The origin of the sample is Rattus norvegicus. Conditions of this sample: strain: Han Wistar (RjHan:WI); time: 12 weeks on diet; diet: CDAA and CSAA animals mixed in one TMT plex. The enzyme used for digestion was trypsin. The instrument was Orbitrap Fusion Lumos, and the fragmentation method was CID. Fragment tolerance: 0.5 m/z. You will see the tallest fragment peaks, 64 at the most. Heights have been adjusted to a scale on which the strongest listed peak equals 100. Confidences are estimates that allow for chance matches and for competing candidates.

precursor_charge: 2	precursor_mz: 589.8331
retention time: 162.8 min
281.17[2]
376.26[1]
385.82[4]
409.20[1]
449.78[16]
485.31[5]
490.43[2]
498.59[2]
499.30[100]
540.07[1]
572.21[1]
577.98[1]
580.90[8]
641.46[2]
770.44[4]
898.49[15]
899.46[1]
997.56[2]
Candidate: [+229.1629]-VAQLEQVY [almost certain, 99%]
Chemical formula: C51[13C]4H88N11[15N]O16
Monoisotopic mass: 1177.6546 Da
Precursor mass error: -2.5 ppm
Matched intensity: 21%
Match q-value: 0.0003
Protein match: Small nuclear ribonucleoprotein Sm D3 (Snrpd3, A0ABK0L1P4)
Order taken from the database: V1-L4
Marked peaks: 281.17 y(2), 409.20 y(3), 580.90 p-H2O²⁺, 641.46 b(4), 770.44 b(5), 898.49 b(6), 899.46 b(6) iso1, 997.56 b(7)